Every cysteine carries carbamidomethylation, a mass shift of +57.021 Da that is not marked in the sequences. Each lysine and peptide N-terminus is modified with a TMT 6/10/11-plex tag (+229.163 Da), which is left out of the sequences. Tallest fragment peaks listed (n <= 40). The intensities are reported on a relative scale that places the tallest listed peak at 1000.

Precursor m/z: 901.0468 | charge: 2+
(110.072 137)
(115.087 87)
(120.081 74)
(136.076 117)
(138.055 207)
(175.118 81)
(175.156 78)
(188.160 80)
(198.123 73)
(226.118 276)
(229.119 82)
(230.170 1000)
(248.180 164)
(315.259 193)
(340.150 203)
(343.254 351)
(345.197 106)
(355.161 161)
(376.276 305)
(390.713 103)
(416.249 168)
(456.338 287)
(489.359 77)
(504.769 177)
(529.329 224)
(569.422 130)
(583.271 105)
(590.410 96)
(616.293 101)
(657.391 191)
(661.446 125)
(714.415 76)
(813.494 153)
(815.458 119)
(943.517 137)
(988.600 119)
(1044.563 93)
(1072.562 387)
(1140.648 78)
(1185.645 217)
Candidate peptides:
* ILIEDGNGVATLK | almost certain
Modified residues: only the fixed ones
Monoisotopic mass: 1800.0762 Da
Mass error: +1.6 ppm
Matched intensity: 42%
Backbone bonds with an ion: 8 of 12
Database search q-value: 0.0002
Protein: Complement C3 (C3, A0A8C0NYP3)
Protein positions: 340-352
Measured neutral mass: 1800.079 Da
Residues the ladder does not order: E4-D5, G6-V9
Assigned peaks: y1 = 376.28 | y2 = 489.36 | y3 = 590.41 | y4 = 661.45 | y8 = 988.60 | b1 = 343.25 | b2 = 456.34 | b3 = 569.42 | b5 = 813.49 | b9 = 1140.65 | a1 = 315.26 | tag ion = 230.17

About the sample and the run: This one is from Canis lupus familiaris. Sample details: material: blood plasma. Digestion of the proteins employed trypsin. The spectra were recorded on Q Exactive Plus.